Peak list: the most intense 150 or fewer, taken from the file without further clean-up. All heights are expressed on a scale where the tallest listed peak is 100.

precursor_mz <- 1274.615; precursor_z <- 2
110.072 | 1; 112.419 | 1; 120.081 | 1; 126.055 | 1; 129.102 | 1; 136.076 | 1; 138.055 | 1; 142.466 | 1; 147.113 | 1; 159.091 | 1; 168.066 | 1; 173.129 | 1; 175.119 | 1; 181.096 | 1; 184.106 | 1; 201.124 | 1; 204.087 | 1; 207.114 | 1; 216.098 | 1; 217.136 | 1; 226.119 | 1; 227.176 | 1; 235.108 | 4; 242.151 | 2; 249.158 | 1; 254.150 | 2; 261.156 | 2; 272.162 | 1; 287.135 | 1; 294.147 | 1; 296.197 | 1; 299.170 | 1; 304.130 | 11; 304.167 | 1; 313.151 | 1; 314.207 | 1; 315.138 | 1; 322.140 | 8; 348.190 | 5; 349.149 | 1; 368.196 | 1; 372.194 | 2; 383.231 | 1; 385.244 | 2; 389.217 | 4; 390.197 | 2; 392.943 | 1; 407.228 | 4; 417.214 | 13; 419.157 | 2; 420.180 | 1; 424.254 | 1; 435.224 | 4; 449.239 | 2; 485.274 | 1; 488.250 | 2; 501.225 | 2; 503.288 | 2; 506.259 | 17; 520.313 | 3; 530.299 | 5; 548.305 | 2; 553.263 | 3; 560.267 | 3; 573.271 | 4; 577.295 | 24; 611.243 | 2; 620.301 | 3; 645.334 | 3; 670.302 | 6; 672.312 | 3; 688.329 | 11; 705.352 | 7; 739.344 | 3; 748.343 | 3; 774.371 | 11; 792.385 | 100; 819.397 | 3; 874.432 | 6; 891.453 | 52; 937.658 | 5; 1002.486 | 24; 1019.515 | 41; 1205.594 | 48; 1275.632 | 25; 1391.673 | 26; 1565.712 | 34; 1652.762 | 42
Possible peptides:
1. YASILQGYSSSWWQVSQAGTSNK	99%
Mods: none; Share of listed intensity explained: 80%; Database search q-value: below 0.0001; Order not fixed by the main ion series: Y1-A2, Q6-Y8
Annotated peaks: 792.385 y8, 891.453 y9, 1205.594 y11, 1652.762 y15, 1019.515 y10, 1391.673 y12, 577.295 y6, 1002.486 y10-17, 506.259 y5, 417.214 b4-18, 688.329 y7-17, 304.130 b3-18, 774.371 y8-18, 322.140 b3, 705.352 y7, 874.432 y9-17, 348.190 y3, 530.299 b5-18, 235.108 b2, 435.224 b4, 407.228 a4, 520.313 a5, 560.267 y6-17, 449.239 y4, 242.151 int(LQ), 385.244 int(ASIL), 548.305 b5, 488.250 y5-18, 254.150 int(ASI-18), 261.156 y2, 501.225 int(WWQ), 136.076 immonium Y, 349.149 int(QGY), 272.162 int(ASI), 314.207 int(SIL), 173.129 int(SI-28), 201.124 int(SI), 299.170 int(LQG), 296.197 int(SIL-18), 294.147 a3, 207.114 a2, 287.135 int(SQA), 129.102 y1-18, 216.098 int(SQ), 147.113 y1, 227.176 int(IL), 159.091 immonium W

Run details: The study's record names Homo sapiens and Toxoplasma gondii RH. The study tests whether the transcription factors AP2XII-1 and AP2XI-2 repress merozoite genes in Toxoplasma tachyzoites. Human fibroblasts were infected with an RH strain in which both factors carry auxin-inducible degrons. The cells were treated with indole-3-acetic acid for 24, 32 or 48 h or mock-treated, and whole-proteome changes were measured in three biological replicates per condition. The proteins underwent trypsin digestion. For these measurements the instrument was Q Exactive HF.